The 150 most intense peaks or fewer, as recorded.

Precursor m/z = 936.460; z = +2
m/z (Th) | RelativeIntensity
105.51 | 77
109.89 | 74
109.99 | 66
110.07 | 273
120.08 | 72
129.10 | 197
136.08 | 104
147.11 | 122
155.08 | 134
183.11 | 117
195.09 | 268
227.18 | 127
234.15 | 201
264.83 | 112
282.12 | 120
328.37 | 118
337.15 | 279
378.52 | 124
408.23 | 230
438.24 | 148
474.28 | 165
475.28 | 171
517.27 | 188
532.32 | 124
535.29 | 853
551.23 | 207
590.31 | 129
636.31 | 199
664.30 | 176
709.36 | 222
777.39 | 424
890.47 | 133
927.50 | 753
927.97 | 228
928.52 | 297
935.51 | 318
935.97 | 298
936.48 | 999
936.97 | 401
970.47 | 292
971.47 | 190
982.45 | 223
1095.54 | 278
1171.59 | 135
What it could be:
#1 HGSGPN[Deamidated]IILTGDSSPGFSK, 95%
Elemental formula: C81H126N22O29
Calculated mass: 1870.9061 Da
Intensity explained: 44%
Bond coverage: 11 of 18
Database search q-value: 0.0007
Protein's organism: Homo sapiens
Precursor neutral mass: 1870.905 Da
Stretches of unproven order: H1-G2, G4-N6, T10-D12, G16-F17
Assigned peaks:
  110.07 imm(H)
  120.08 imm(F)
  129.10 y1-H2O
  147.11 y1
  155.08 int(GP)
  195.09 b2
  227.18 int(II)
  234.15 y2
  282.12 b3
  438.24 y4
  517.27 y5-H2O
  535.29 y5
  551.23 b6
  636.31 a7
  664.30 b7
  709.36 y7
  777.39 b8
  890.47 b9
  982.45 y10
  1095.54 y11

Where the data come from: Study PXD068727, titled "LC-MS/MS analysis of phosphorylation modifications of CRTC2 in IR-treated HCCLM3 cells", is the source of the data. The biological source of the sample is Homo sapiens. The sample: strain: HCCLM3; material: cells; treatment: ionizing irradiation; extract: CRTC2 pull-down, tryptic digest. Digestion was done with trypsin. Recorded with HCD fragmentation (instrument: Orbitrap Eclipse).